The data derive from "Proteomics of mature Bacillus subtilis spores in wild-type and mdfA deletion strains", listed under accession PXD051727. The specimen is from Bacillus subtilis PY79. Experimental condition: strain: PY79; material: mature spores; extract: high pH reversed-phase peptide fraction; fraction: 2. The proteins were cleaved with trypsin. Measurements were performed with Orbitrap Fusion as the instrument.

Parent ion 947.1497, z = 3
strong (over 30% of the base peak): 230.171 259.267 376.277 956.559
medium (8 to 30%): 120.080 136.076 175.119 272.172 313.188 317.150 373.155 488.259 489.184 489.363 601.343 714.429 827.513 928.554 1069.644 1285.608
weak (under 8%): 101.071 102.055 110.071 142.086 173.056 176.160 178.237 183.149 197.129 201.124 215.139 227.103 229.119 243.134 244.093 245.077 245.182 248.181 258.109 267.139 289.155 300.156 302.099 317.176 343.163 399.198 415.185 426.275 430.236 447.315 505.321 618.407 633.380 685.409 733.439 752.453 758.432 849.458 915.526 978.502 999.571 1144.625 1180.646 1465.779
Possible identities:
#1 [+229.1629]-EEILLEIPM[+15.9949]QIFC[+57.0215]ESEQEK[+229.1629] | 90%
Modified residues: a TMT 6/10/11-plex tag on the N-terminus, oxidation on M9, carbamidomethylation on C13 and a TMT 6/10/11-plex tag on K19 | Elemental formula: C119[13C]8H205N25[15N]2O41S2 | Calculated mass: 2838.4437 Da | Mass error: -5.8 ppm | Intensity explained: 41% | Bond coverage: 12 of 18 | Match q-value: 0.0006 | From protein: Uncharacterized protein YlbN (ylbN, O34445) | Position in protein: 115-133 | Taxon: Bacillus subtilis | Measured neutral mass: 2838.427 Da
Identified fragments: 101.071 -> immonium Q, 102.055 -> immonium E, 120.080 -> immonium F, 230.171 -> intact tag, 373.155 -> int. PM[+15.9949]Q, 376.277 -> y1, 488.259 -> b2, 505.321 -> y2, 601.343 -> b3, 633.380 -> y3, 714.429 -> b4, 827.513 -> b5, 849.458 -> y5, 956.559 -> b6, 978.502 -> y6, 1069.644 -> b7, 1285.608 -> y8